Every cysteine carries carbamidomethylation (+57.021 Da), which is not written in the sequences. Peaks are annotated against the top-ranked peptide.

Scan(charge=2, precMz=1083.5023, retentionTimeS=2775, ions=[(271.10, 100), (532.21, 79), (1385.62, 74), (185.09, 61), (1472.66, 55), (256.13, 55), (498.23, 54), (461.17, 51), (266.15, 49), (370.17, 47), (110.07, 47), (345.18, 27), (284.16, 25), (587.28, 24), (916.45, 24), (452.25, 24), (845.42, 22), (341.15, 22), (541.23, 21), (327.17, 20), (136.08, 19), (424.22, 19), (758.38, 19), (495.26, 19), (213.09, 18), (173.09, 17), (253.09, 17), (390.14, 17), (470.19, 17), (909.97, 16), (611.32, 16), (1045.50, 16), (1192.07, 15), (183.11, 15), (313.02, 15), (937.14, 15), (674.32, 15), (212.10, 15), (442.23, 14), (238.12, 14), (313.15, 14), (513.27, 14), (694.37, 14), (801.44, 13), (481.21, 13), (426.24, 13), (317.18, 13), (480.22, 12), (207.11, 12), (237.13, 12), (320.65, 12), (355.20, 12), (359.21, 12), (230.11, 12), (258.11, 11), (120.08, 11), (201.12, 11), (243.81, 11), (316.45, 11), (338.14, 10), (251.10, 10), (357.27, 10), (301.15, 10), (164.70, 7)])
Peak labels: 271.10 y2, 370.17 y3, 498.23 y4, 611.32 y5, 758.38 y6, 845.42 y7, 916.45 y8, 1045.50 y9, 587.28 y10 2+, 1385.62 y12, 1472.66 y13, 201.12 b2, 253.09 y2-H2O, 480.22 y4-H2O, 481.21 y4-NH3, 183.11 b2-H2O, 284.16 b3-H2O, 355.20 b4-H2O, 426.24 b5-H2O, 513.27 b6-H2O, 173.09 TA internal, 185.09 SP internal, 212.10 AAS-H2O internal, 213.09 PD internal, 230.11 AAS internal, 237.13 VH internal, 251.10 SY internal, 258.11 QE internal, 338.14 SYS internal, 341.15 PDQ internal, 345.18 TTAA internal, 470.19 PDQE internal, 541.23 PDQEA internal, 110.07 imm. H, 120.08 imm. F, 136.08 imm. Y
Best candidate: VTTAASYSPDQEASFLQVHD (near certain)
Modified residues: none; Precursor mass error: -0.6 ppm; Matched intensity: 61%; Cleavages seen: 12 of 19; Protein match: Voltage-dependent calcium channel gamma-4 subunit (CACNG4, Q9UBN1); Observed mass: 2164.990 Da; Order taken from the database: V1-T2, T3-Y7, P9-D10, H19-D20

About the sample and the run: The sample is from Homo sapiens. Ion dissociation was performed by HCD.